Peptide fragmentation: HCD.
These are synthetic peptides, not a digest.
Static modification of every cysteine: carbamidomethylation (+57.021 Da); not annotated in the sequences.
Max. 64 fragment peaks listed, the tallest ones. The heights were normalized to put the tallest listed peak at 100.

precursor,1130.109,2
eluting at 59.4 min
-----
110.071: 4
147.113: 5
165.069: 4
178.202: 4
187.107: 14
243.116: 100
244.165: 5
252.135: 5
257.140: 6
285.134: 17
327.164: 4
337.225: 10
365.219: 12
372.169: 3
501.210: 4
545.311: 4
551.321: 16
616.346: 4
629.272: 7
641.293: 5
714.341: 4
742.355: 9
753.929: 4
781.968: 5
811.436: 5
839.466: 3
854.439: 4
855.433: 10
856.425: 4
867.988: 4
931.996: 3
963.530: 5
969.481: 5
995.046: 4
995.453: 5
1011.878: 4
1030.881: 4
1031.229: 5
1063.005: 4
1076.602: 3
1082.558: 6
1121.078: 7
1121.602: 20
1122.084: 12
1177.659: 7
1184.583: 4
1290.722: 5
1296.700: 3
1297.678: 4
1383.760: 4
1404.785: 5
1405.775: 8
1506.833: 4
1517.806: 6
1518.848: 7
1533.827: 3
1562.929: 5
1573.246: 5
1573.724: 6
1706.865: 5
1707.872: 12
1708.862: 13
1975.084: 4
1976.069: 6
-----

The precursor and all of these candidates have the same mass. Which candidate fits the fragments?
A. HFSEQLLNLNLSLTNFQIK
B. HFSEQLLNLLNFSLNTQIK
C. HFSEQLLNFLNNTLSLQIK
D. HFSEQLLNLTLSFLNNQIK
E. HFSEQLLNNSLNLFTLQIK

Best fit: D
Match counts for b and y ions: 13 for A, 13 for B, 11 for C, 17 for D and 11 for E.

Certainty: 0.99
Annotation: 110.071 [imm. H]; 147.113 [y(1)+]; 257.140 [a(2)+]; 285.134 [b(2)+]; 372.169 [b(3)+]; 501.210 [b(4)+]; 616.346 [y(5)+]; 629.272 [b(5)+]; 742.355 [b(6)+]; 855.433 [b(7)+]; 963.530 [y(8)+]; 969.481 [b(8)+]; 1076.602 [y(9)+]; 1082.558 [b(9)+]; 1121.602 [precursor-NH3++]; 1177.659 [y(10)+]; 1290.722 [y(11)+]; 1296.700 [b(11)+]; 1404.785 [y(12)+]; 1975.084 [y(17)+]